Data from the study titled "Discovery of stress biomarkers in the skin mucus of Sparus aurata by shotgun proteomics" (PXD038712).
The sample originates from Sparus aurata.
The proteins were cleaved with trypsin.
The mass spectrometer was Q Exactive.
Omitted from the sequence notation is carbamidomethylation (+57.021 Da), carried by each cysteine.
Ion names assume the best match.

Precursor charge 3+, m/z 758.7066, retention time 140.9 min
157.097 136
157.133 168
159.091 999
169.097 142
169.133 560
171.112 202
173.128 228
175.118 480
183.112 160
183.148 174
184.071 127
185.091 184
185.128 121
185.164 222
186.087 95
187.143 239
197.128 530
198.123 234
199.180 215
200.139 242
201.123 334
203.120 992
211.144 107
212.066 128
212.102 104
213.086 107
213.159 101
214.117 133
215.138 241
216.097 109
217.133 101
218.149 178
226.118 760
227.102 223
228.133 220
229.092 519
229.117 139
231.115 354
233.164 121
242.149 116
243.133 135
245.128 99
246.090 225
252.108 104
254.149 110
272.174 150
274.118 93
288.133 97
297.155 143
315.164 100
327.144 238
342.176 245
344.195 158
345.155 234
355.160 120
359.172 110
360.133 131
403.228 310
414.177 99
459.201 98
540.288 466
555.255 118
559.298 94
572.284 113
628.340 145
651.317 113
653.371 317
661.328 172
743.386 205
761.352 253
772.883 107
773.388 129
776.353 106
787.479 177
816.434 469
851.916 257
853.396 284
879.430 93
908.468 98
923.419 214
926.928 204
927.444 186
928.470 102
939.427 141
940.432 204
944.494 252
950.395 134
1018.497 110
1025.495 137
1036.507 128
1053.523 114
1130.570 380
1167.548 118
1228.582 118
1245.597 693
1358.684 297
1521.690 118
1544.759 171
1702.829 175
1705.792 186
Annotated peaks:
- 218.149: y2
- 403.228: y4
- 540.288: y5
- 653.371: y6
- 816.434: y7
- 944.494: y8
- 1130.570: y9
- 1245.597: y10
- 1358.684: y11
- 1544.759: y12
- 772.883: y12(2+)
- 1702.829: y14
- 851.916: y14(2+)
- 908.468: y15(2+)
- 231.115: b2
- 345.155: b3
- 459.201: b4
- 572.284: b5
- 200.139: y2-18
- 201.123: y2-17
- 327.144: b3-18
- 555.255: b5-17
- 927.444: b15-18(2+)
- 203.120: a2
- 342.176: internal NNL
- 360.133: internal MNN
- 159.091: W immonium
- 773.388: y12(2+)+i
Top candidate: VMNNLGTWIDWQYLHNAAK (99%)
Modifications: none
Intensity explained: 40%
Measured neutral mass: 2273.098 Da
Order not fixed by the main ion series: V1-M2, G6-T7, N16-A17, A18-K19